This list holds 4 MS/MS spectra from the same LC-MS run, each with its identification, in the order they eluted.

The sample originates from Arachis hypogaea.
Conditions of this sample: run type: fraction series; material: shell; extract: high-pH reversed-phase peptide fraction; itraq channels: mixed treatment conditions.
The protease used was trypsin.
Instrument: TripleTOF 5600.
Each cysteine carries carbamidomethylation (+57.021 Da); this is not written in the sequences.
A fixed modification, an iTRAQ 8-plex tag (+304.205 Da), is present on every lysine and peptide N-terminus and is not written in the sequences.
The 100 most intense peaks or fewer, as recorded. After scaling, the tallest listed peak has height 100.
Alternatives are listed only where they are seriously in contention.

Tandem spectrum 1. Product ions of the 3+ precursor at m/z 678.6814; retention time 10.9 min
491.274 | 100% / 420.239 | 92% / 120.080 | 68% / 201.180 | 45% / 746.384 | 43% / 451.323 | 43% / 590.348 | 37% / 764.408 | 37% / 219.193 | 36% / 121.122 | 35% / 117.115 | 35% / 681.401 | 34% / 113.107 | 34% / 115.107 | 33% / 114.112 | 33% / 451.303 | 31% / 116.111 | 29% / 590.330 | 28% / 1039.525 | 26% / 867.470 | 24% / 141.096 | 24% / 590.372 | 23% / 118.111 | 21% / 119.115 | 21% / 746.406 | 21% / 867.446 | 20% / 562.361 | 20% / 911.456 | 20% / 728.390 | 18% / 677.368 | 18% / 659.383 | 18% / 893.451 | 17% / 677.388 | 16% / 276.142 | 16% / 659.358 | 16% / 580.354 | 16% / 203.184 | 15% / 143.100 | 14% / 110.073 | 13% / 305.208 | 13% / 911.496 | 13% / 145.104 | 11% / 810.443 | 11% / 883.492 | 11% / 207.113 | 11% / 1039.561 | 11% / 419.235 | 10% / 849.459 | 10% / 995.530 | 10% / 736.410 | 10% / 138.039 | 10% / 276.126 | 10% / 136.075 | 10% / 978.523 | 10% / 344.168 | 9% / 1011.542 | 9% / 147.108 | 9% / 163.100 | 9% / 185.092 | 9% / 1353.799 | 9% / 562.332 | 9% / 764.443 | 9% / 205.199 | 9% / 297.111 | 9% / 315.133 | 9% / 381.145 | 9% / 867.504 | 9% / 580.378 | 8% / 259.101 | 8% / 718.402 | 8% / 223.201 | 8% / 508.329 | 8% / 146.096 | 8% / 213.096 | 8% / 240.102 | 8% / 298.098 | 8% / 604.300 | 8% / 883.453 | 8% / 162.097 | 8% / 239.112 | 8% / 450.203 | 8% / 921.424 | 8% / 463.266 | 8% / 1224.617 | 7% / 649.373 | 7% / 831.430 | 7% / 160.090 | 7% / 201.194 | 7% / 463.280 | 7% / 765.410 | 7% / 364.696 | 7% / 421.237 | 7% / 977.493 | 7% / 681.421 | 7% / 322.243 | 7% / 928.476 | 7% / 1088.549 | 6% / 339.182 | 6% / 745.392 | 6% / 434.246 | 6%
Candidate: DAVSSFQQGETEK
Estimated probability: 99%
Bonds covered: 10 of 12; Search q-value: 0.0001; Neutral mass: 2033.022 Da
Annotated peaks: 451.32 (y1), 580.35 (y2), 681.40 (y3), 810.44 (y4), 867.47 (y5), 434.25 (y5²⁺), 995.53 (y6), 420.24 (b1), 491.27 (b2), 590.35 (b3), 764.41 (b5), 1039.53 (b7), 1224.62 (b9), 849.46 (y5-H2O), 978.52 (y6-NH3), 659.36 (b4-H2O), 746.41 (b5-H2O), 893.45 (b6-H2O), 463.28 (a2), 562.36 (a3), 736.41 (a5), 1011.54 (a7), 113.11 (tag reporter), 114.11 (tag reporter), 115.11 (tag reporter), 116.11 (tag reporter), 117.12 (tag reporter), 118.11 (tag reporter), 119.12 (tag reporter), 121.12 (tag reporter), 765.41 (b5+i)

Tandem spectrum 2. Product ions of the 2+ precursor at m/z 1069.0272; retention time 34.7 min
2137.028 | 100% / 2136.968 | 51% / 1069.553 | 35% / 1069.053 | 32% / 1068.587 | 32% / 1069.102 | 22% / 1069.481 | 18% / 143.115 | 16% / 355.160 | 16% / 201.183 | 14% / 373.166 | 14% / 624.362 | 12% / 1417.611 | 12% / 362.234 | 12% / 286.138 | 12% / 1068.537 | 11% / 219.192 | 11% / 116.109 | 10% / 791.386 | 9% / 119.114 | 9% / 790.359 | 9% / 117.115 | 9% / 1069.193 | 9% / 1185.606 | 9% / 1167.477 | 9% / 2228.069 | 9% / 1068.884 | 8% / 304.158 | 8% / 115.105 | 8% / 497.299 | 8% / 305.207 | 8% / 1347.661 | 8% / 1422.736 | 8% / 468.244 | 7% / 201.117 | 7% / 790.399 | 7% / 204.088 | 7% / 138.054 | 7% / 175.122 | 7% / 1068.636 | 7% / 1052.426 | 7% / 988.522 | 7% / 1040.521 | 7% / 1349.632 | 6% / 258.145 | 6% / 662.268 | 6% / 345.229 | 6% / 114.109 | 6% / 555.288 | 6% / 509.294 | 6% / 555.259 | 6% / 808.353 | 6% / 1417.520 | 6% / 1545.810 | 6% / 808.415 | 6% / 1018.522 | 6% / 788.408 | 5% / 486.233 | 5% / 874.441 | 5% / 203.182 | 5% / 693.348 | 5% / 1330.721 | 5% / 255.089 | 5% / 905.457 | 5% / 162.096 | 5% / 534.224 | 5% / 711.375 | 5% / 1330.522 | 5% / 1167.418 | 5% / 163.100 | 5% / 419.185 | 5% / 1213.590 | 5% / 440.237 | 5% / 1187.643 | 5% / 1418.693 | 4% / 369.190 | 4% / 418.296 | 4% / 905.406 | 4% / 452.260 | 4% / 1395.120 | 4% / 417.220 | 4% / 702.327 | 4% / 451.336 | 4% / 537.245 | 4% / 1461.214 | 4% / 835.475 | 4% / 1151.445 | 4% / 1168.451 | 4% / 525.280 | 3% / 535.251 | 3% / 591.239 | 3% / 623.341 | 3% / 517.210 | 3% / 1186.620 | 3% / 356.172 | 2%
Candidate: GYVYSNMLDAQMDAVR
Estimated probability: 90%
Bonds covered: 9 of 15; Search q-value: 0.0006; Taxon: Arachis hypogaea; Neutral mass: 2136.040 Da
Annotated peaks: 175.12 (y1), 345.23 (y3), 790.40 (y7), 905.41 (y8), 1018.52 (y9), 362.23 (b1), 624.36 (b3), 988.52 (b6), 1347.66 (b9), 1418.69 (b10), 702.33 (y6-NH3), 497.30 (a2), 114.11 (tag reporter), 115.11 (tag reporter), 116.11 (tag reporter), 117.12 (tag reporter), 119.11 (tag reporter)

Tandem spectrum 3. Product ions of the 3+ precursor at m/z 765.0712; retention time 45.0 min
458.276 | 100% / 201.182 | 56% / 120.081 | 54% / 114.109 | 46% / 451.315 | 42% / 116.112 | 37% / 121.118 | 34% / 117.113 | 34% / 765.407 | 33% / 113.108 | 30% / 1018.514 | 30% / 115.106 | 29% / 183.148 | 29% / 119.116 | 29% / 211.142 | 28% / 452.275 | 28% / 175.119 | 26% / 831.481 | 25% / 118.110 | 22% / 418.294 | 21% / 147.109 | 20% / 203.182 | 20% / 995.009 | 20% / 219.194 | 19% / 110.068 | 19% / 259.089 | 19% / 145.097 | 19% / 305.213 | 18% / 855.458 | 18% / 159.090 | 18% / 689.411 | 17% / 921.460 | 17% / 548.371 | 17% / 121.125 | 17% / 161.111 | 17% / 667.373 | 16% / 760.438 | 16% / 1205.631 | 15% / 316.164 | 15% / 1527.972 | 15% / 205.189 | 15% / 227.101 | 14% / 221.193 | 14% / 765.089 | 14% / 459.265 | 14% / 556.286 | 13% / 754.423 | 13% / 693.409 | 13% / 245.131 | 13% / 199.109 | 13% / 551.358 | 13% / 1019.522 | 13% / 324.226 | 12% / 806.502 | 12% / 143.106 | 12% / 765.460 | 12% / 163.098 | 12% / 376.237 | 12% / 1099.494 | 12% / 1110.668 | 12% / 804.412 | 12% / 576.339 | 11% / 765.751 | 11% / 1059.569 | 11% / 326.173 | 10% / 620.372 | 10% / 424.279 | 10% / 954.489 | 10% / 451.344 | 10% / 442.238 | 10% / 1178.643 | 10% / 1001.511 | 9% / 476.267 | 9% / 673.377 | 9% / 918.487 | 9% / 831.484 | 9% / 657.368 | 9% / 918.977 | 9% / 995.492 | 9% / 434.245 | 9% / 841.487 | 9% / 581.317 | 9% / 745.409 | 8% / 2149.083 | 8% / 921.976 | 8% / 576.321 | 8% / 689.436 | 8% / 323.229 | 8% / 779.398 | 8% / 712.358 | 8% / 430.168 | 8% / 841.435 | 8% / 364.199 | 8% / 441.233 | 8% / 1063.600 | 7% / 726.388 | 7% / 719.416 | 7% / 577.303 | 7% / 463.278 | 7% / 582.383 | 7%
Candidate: FVSVPEVMEEIRDPVSR
Estimated probability: 90%
Bonds covered: 4 of 16; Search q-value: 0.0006; Neutral mass: 2292.192 Da
Annotated peaks: 175.12 (y1), 458.28 (y4), 921.46 (y16²⁺), 452.28 (b1), 551.36 (b2), 918.49 (b13²⁺), 954.49 (y8-NH3), 620.37 (b3-H2O), 424.28 (a1), 305.21 (tag ion), 113.11 (tag reporter), 114.11 (tag reporter), 115.11 (tag reporter), 116.11 (tag reporter), 117.11 (tag reporter), 118.11 (tag reporter), 119.12 (tag reporter), 121.12 (tag reporter)

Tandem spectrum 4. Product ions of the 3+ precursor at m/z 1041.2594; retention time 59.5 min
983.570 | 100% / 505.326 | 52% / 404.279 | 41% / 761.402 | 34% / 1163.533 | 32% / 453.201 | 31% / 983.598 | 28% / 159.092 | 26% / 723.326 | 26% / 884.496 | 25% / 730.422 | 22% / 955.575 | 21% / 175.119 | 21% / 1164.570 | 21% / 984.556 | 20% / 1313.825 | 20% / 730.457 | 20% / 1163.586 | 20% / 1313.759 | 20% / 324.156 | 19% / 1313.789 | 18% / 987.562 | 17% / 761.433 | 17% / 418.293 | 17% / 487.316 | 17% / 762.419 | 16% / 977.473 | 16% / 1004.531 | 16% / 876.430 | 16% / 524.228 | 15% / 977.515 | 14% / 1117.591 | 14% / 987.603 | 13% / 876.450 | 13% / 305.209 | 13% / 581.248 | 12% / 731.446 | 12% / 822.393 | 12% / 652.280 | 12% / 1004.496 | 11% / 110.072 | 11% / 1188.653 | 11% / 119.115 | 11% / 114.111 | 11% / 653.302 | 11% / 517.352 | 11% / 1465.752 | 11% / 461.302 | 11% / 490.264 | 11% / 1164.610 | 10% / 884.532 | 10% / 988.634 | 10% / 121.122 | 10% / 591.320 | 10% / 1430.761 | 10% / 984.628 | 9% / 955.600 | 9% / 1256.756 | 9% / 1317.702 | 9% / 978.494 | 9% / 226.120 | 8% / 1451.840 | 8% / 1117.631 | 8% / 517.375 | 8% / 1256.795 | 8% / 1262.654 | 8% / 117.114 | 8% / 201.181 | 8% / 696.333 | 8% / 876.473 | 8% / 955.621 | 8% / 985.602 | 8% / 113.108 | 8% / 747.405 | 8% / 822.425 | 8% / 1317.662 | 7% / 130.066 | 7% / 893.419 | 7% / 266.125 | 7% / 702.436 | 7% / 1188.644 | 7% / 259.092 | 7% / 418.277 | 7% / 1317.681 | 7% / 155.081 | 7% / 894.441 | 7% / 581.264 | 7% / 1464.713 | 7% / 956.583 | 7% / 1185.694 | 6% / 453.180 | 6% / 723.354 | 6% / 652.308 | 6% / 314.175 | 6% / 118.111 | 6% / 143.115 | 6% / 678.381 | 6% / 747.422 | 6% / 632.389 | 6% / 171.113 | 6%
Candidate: LVDDEQLAELVAAHGAVVPLVGLLYGR
Estimated probability: 90%
Bonds covered: 16 of 26; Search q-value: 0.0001; Neutral mass: 3120.756 Da
Annotated peaks: 175.12 (y1), 678.38 (y6), 987.60 (y9), 1256.76 (y12), 1313.79 (y13), 761.43 (y15²⁺), 418.29 (b1), 517.38 (b2), 632.39 (b3), 747.42 (b4), 876.47 (b5), 1004.53 (b6), 1117.59 (b7), 1188.64 (b8), 1317.68 (b9), 1430.76 (b10), 110.07 (H immonium), 113.11 (tag reporter), 114.11 (tag reporter), 117.11 (tag reporter), 118.11 (tag reporter), 119.12 (tag reporter), 121.12 (tag reporter)